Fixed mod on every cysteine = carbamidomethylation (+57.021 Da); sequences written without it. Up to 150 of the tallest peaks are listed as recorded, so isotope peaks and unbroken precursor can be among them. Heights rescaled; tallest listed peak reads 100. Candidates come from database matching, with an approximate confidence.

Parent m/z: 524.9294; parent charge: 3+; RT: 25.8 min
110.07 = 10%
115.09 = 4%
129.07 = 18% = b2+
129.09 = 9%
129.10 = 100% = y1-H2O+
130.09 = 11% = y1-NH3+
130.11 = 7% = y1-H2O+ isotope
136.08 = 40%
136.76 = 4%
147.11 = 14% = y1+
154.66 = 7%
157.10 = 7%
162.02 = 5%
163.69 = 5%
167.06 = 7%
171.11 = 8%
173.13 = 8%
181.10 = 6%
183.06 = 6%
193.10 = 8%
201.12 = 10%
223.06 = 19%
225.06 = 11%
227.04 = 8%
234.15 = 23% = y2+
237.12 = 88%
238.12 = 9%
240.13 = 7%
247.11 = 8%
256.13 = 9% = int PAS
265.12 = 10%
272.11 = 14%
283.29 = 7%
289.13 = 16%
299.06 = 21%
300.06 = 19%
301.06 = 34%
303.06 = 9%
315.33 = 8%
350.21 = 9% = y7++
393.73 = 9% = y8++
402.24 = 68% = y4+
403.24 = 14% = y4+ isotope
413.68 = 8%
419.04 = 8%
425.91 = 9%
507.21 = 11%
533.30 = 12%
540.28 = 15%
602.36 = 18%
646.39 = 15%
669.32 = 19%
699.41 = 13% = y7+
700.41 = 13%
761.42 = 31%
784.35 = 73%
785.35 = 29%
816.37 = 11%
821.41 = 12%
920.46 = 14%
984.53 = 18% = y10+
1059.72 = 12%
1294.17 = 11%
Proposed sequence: AGGDCKPTSPSLPASK (secure)
PTMs: only the fixed ones | Molecular formula: C65H109N19O24S | Monoisotopic mass: 1571.7614 Da | Precursor mass error: +3.2 ppm | Cleavages seen: 7 of 15 | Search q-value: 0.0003 | Measured neutral mass: 1571.766 Da

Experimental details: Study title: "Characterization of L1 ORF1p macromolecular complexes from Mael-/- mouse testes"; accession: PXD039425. organism=Mus musculus. Sample details: strain: C57BL/6; material: testis extract; genotype: Mael knockout; time: 3 months of age; treatment: anti-ORF1p immunoprecipitation; rnase treatment: none. Protease for the digest: trypsin. Setup: Q Exactive, HCD.